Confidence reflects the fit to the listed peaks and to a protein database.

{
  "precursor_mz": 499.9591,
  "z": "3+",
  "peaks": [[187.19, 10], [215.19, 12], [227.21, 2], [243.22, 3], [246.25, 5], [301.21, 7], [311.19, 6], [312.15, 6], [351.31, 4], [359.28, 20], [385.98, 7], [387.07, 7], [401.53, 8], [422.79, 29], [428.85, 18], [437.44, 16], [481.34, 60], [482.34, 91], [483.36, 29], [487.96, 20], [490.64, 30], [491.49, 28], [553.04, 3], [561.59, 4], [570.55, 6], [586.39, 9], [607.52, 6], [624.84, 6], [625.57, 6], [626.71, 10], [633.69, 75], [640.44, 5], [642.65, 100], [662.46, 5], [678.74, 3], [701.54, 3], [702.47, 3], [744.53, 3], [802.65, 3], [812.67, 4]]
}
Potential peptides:
1. TLPISLATDNLLAR - secure, 99%
Modifications: none
Molecular formula: C66H116N18O21
Calculated mass: 1496.8562 Da
Mass error: -0.5 ppm
Matched intensity: 32%
Residues whose order the peaks leave open: T1-L2, P3-L6, A7-T8, N10-L11
Ions assigned: 246.25 y(2), 359.28 y(3), 586.39 y(5), 701.54 y(6), 351.31 y(6) 2+, 437.44 y(8) 2+, 642.65 y(12) 2+, 215.19 b(2), 625.57 b(6), 570.55 b(11) 2+, 626.71 b(12) 2+, 662.46 b(13) 2+, 607.52 b(6)-H2O, 187.19 a(2)

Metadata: Species sampled: Arabidopsis thaliana. The sample was digested using trypsin. Which instrument? LTQ Orbitrap Velos. Fragment tolerance: 0.5 m/z.